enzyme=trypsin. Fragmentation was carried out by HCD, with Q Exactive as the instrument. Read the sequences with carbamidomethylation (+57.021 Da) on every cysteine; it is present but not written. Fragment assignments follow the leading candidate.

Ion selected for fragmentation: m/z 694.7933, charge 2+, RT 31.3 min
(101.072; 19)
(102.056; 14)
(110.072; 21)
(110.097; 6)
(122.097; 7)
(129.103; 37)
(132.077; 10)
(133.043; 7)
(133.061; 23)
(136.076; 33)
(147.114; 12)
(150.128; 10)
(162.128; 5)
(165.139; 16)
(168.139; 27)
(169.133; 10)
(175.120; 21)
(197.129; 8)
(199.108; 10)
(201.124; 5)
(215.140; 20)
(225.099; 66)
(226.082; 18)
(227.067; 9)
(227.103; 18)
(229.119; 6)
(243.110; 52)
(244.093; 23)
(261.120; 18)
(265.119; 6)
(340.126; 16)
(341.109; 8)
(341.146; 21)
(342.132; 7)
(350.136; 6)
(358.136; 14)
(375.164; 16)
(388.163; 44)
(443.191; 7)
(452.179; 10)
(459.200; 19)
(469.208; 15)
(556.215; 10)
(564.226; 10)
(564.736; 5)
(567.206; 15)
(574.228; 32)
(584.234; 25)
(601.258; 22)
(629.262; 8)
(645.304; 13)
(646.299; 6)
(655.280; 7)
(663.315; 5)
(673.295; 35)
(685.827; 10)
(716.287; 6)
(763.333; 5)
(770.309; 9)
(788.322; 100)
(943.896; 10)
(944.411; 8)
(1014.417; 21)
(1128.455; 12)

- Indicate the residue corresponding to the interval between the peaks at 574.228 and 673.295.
  Gap of 99.067 observed, consistent with residue mass 99.068 for valine (V).

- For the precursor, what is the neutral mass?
  1387.572 Da [(m/z − 1.00728) × 2].

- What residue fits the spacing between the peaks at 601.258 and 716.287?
  Difference 115.029, in line with aspartate (D) (residue mass 115.027).

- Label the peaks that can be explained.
  133.061 y1, 261.120 y2, 375.164 y3, 601.258 y5, 716.287 y6, 225.099 b2, 388.163 b3, 459.200 b4, 574.228 b5, 673.295 b6, 788.322 b7, 443.191 b8 2+, 1014.417 b9, 1128.455 b10, 564.736 b10 2+, 243.110 y2-H2O, 244.093 y2-NH3, 358.136 y3-NH3, 584.234 y5-NH3, 556.215 b5-H2O, 655.280 b6-H2O, 770.309 b7-H2O, 645.304 a6, 199.108 int(PE-CO), 227.103 int(PE), 341.146 int(PEN), 342.132 int(DPE), 350.136 int(YAD), 469.208 int(PENQ), 101.072 imm Q, 102.056 imm E, 110.072 imm H, 136.076 imm Y

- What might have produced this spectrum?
  SHYADVDPENQN (99%)

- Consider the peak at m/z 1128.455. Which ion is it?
  You are looking at b10 at m/z 1128.455, which corresponds to the first 10 residues (SHYADVDPEN), charge 1+.

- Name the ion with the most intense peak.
  m/z 788.322 is b7: the first 7 residues (SHYADVD), charge 1+.